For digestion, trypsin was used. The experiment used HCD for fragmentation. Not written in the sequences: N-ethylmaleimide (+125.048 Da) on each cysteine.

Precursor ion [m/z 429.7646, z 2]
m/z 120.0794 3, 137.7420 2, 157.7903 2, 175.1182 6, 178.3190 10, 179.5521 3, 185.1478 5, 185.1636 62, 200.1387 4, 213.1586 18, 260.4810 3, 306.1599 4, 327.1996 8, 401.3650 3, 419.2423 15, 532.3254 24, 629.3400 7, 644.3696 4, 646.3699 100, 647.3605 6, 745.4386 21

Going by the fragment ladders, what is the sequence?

The precursor has m/z 429.7646 and charge 2+, which gives a neutral mass of 857.515 Da.

y ladder, read from the C-terminal end, beginning with water plus a proton (19.018):
y1 175.1182: +156.1004 = R
y2 306.1599: +131.0417 = M
y3 419.2423: +113.0824 = L/I
y4 532.3254: +113.0831 = L/I
y5 646.3699: +114.0445 = N
y6 745.4386: +99.0687 = V
Gap between the last y ion and the whole peptide (MH+): 113.08 = L/I

b series, read from the N-terminus, beginning at a proton (1.007):
b2 213.1586: +212.1513 = tentatively L/I + V, order unknown
b3 327.1996: +114.0410 = N

The peptide matched here is LVNLLMR; its mass is calculated as 857.516 Da. Note that the steps do not separate L from I.

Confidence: 0.99
Fragment matches: 175.1182 [y1] | 306.1599 [y2] | 419.2423 [y3] | 532.3254 [y4] | 646.3699 [y5] | 745.4386 [y6] | 213.1586 [b2] | 327.1996 [b3] | 629.3400 [y5-NH3] | 185.1636 [a2]